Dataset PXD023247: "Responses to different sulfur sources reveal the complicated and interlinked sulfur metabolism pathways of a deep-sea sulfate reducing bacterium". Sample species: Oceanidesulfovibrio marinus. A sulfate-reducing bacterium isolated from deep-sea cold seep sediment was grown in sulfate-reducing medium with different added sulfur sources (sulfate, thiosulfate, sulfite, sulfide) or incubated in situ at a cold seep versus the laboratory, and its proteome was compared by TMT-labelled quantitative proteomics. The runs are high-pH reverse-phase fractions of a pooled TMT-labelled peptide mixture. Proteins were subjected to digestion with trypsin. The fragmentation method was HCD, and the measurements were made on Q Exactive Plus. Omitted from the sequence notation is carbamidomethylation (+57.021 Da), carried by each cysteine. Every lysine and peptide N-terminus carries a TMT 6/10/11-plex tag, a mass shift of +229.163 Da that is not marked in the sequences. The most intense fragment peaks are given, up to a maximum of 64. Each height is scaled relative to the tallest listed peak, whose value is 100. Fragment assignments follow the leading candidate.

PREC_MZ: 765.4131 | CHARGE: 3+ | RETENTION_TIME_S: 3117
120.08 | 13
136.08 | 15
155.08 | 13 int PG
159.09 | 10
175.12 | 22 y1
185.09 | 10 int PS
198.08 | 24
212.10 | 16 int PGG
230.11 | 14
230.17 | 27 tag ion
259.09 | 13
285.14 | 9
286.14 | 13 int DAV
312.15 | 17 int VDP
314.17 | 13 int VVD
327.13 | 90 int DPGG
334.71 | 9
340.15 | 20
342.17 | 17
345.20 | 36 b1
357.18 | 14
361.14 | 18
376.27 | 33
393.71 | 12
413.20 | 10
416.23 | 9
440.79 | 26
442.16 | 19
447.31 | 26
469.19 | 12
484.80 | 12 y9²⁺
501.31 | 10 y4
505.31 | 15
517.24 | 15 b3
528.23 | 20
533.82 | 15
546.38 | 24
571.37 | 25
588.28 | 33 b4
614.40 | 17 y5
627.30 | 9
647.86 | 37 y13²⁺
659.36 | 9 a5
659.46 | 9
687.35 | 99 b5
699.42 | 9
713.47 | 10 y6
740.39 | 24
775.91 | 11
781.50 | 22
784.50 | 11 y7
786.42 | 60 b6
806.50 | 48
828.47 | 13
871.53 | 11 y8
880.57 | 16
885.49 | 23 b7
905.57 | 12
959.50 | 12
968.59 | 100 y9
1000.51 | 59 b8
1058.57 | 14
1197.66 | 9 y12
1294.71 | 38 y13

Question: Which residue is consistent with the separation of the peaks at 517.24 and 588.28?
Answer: It works out to 71.04, which fits alanine (A) (residue mass 71.04).

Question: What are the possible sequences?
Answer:
1. N(deam)GDAVVVDPGGDPSAVLNVLR (prob. 99%)

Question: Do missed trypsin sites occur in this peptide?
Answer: No, none.

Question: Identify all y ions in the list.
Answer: y1, y4, y5, y6, y7, y8, y9, y12 and y13.

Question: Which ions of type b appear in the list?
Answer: b1, b3, b4, b5, b6, b7 and b8.